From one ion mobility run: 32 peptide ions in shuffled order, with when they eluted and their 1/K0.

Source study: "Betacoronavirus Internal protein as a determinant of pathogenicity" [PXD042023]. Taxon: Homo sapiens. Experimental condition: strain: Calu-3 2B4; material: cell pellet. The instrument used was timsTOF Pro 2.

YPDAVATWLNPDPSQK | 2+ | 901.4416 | 42.9 min | 1.102
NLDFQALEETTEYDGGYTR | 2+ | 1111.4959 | 44.5 min | 1.202
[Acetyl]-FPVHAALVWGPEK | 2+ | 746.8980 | 54.8 min | 1.002
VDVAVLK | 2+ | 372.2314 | 25.0 min | 0.737
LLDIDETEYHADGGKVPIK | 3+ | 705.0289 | 33.3 min | 0.946
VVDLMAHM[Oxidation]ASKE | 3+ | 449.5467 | 19.0 min | 0.751
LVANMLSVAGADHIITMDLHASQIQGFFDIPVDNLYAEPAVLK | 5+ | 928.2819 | 56.6 min | 1.158
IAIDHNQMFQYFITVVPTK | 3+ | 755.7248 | 49.3 min | 1.004
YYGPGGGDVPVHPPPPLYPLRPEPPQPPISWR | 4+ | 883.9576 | 45.2 min | 1.101
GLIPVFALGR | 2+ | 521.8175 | 47.3 min | 0.864
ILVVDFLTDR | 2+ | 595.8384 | 48.6 min | 0.921
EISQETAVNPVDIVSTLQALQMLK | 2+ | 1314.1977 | 57.5 min | 1.380
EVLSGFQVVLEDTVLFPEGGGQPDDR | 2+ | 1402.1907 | 56.0 min | 1.394
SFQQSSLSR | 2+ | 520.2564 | 14.9 min | 0.840
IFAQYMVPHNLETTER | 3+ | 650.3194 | 37.0 min | 0.863
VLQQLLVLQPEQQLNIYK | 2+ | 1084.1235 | 48.9 min | 1.234
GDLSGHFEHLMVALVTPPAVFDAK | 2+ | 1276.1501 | 51.6 min | 1.342
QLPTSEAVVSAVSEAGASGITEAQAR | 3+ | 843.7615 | 44.4 min | 1.123
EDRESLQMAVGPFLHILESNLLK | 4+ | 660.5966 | 55.3 min | 0.934
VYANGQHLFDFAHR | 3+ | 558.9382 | 30.7 min | 0.851
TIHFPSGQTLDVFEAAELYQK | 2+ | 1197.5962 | 47.6 min | 1.284
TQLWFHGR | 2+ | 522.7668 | 22.9 min | 0.831
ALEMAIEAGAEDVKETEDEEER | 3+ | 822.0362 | 38.6 min | 1.077
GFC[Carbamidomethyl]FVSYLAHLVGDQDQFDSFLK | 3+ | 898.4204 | 57.1 min | 0.982
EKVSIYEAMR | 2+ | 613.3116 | 23.5 min | 0.908
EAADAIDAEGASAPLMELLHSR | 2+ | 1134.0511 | 47.6 min | 1.253
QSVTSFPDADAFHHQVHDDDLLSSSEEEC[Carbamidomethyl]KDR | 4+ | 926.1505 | 34.9 min | 1.085
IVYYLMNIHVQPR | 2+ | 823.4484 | 39.8 min | 1.108
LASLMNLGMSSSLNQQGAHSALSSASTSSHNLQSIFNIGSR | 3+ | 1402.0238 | 47.5 min | 1.417
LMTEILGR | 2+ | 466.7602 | 33.0 min | 0.811
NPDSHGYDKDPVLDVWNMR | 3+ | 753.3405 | 39.7 min | 0.929
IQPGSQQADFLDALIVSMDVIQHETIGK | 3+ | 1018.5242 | 58.5 min | 1.197